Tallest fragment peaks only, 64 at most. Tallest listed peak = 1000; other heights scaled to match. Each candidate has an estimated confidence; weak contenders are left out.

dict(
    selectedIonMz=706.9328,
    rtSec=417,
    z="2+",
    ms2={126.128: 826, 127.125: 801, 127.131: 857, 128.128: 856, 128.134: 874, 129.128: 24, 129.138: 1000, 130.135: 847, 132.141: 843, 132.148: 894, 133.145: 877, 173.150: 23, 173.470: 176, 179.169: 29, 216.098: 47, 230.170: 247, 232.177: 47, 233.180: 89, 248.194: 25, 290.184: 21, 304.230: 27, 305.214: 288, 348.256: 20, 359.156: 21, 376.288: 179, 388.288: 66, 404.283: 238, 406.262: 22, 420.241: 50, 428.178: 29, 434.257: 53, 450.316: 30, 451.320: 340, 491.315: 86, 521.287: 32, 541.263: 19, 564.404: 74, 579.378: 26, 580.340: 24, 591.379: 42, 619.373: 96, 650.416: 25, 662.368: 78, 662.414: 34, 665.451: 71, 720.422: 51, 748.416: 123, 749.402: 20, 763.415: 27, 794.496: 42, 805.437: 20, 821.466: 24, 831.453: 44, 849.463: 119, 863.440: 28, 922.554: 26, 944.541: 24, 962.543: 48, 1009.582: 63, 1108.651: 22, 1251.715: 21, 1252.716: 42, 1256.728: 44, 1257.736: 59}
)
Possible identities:
* [iTRAQ8plex]-VSQETIK[iTRAQ8plex] (prob. 90%)
Formula: C48[13C]14H109N15[15N]2O19; Calculated monoisotopic mass: 1411.8496 Da; Mass error: +1.0 ppm; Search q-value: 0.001; Protein's organism: Saccharomyces cerevisiae; Order not fixed by the main ion series: none
Assignments: tag ion at 305.214, a1 at 376.288, b1 at 404.283, y1 at 451.320, b2 at 491.315, y2 at 564.404, a3 at 591.379, b3 at 619.373, y3 at 665.451, a4 at 720.422, b4 at 748.416, y4 at 794.496, a5 at 821.466, b5-H2O at 831.453, b5 at 849.463, y5 at 922.554, b6-H2O at 944.541, b6 at 962.543, y6 at 1009.582

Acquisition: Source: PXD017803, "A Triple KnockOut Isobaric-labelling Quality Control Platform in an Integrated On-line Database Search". This one is from Saccharomyces cerevisiae. The proteins were cleaved with trypsin. Which fragmentation method? HCD.